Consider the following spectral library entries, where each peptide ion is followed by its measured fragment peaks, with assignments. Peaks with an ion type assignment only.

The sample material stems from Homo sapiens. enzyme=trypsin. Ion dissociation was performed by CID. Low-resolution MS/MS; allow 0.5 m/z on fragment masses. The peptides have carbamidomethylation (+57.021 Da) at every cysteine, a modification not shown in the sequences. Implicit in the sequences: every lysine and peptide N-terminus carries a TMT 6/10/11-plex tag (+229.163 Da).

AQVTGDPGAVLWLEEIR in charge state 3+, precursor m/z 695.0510
288.2 [100](y2) 417.3 [219](y3) 479.9 [136](y7^2+) 514.0 [536](b9^2+) 546.2 [527](y4) 547.4 [171](y4 isotope) 563.6 [999](b10^2+) 620.0 [738](b11^2+) 641.7 [170](y11^2+) 659.3 [311](y5)
668.3 [169](b5-H2O) 713.4 [426](b12^2+) 769.8 [521](b13^2+) 801.3 [264](b6) 802.3 [140](b6 isotope) 834.4 [183](b14^2+) 845.3 [472](y6) 955.5 [316](b8 or b16^2+) 958.4 [255](y7) 1026.4 [116](b9)
Certainty: high

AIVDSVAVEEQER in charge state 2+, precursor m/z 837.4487
273.2 [57](a1) 301.2 [205](b1) 386.3 [85](a2) 414.3 [280](b2) 432.2 [129](y3) 513.3 [146](b3) 561.1 [219](y4) 562.1 [35](y4 isotope) 628.3 [819](b4) 629.3 [150](b4 isotope)
631.3 [179](y11^2+) 690.4 [110](y5) 697.3 [46](b5-H2O) 715.3 [130](b5) 716.3 [35](b5 isotope) 789.2 [82](y6) 796.4 [82](b6-H2O) 814.4 [171](b6) 815.4 [41](b6 isotope) 828.5 [199](parent-H2O^2+)
860.3 [188](y7) 885.6 [248](b7) 959.3 [64](y8) 984.5 [171](b8) 985.5 [46](b8 isotope) 1046.6 [999](y9) 1113.8 [216](b9) 1161.7 [311](y10) 1242.6 [92](b10) 1260.9 [360](y11)
1370.8 [42](b11) 1373.7 [159](y12) 1374.7 [54](y12 isotope) 1499.8 [93](b12) 1500.8 [39](b12 isotope)
Certainty: high

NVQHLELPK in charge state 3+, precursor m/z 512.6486
344.2 [19](b1) 354.9 [395](b4^2+) 376.4 [137](y1) 377.3 [33](y1 isotope) 411.4 [251](b5^2+) 473.3 [801](y2) 474.3 [118](y2 isotope) 475.9 [999](b6^2+) 483.4 [67](y6^2+) 532.4 [491](b7^2+)
586.3 [151](y3) 587.4 [28](y3 isotope) 690.4 [116](b4-H2O) 708.3 [114](b4) 709.4 [19](b4 isotope) 715.4 [186](y4) 716.3 [47](y4 isotope) 828.4 [39](y5)
Certainty: high

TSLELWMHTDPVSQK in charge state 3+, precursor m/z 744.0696
376.3 [148](y1) 504.3 [289](y2) 570.8 [122](y8^2+) 591.3 [175](y3) 614.3 [224](b8^2+) 636.3 [70](y9^2+) 655.8 [91](b9-H2O^2+) 660.2 [133](b4) 664.9 [232](b9^2+) 690.4 [46](y4)
713.3 [325](b10-H2O^2+) 722.5 [999](b10^2+) 738.1 [112](parent-H2O^3+) 773.4 [185](b5) 774.3 [42](b5 isotope) 787.3 [976](y5) 788.3 [220](y5 isotope) 820.3 [54](b12^2+) 902.3 [271](y6) 903.3 [68](y6 isotope)
959.4 [189](b6) 960.4 [56](b6 isotope) 1003.5 [201](y7) 1004.4 [67](y7 isotope) 1090.7 [408](b7) 1140.5 [72](y8)
Certainty: high

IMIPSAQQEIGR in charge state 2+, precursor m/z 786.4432
315.2 [92](a1) 343.2 [222](b1) 345.2 [58](y3) 446.2 [35](a2) 474.3 [583](y4 or b2) 559.2 [132](a3) 587.4 [628](b3) 602.3 [176](y5) 771.4 [60](b5) 777.5 [202](parent-H2O^2+)
842.4 [37](b6) 970.4 [42](b7) 985.4 [999](y9) 986.6 [127](y9 isotope) 1098.5 [191](y10) 1227.7 [70](b9) 1229.8 [369](y11) 1340.8 [29](b10) 1397.7 [33](b11)
Certainty: high